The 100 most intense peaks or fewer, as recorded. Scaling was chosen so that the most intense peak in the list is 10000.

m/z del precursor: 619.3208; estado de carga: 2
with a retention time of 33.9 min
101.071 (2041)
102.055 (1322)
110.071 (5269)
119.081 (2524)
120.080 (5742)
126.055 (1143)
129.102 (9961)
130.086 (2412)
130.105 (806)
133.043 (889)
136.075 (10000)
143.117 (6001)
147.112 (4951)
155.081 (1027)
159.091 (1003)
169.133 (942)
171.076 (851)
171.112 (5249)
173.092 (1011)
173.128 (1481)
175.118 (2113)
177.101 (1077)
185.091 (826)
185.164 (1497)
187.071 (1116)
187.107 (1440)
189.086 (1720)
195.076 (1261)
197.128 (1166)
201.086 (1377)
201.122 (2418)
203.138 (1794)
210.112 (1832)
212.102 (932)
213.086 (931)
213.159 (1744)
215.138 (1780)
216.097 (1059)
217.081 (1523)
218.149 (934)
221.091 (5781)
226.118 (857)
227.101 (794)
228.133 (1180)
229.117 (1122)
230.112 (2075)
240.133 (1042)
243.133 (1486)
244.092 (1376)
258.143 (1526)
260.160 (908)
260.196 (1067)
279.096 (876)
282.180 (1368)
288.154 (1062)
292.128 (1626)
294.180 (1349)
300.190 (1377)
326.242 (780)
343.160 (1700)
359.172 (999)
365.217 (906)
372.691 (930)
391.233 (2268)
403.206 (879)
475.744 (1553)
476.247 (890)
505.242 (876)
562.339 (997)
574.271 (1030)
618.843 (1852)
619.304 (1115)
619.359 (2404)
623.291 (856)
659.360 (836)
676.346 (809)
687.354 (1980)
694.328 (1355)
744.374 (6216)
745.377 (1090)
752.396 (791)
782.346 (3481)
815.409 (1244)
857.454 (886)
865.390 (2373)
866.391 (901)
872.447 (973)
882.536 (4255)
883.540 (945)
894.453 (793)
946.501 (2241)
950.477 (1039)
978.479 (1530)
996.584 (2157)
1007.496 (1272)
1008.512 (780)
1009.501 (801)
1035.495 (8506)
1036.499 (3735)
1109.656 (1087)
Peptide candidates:
#1 YGAPPHAGGGIGLA 0.99
PTMs: none
Elemental formula: C56H84N16O16
Monoisotopic mass: 1236.6251 Da
Mass error: +1.6 ppm
Matched intensity: 28%
Backbone bonds with an ion: 8 of 13
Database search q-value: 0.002
Source protein: Aspartate--tRNA ligase, cytoplasmic (LOC116299569, A0A6P8IAA1)
Termini: one end was not made by the enzyme
Peak identities:
203.138 y2
260.160 y3
752.396 y9
946.501 y11
221.091 b2
292.128 b3
623.291 b6
694.328 b7
865.390 b10
978.479 b11
1035.495 b12
950.477 a11
1007.496 a12
226.118 internal GAP
228.133 internal GGI
403.206 internal APPH
110.071 immonium H
136.075 immonium Y
866.391 b10 M+1
1036.499 b12 M+1

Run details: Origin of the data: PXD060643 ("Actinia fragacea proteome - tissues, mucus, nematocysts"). Organism(s): Actinia fragacea. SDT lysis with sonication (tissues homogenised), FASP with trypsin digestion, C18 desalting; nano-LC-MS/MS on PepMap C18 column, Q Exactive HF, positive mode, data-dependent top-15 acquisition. Sample conditions: extract: SDT buffer protein extract, trypsin digest. Peptides were generated by digestion with trypsin. Spectra were acquired on Q Exactive HF.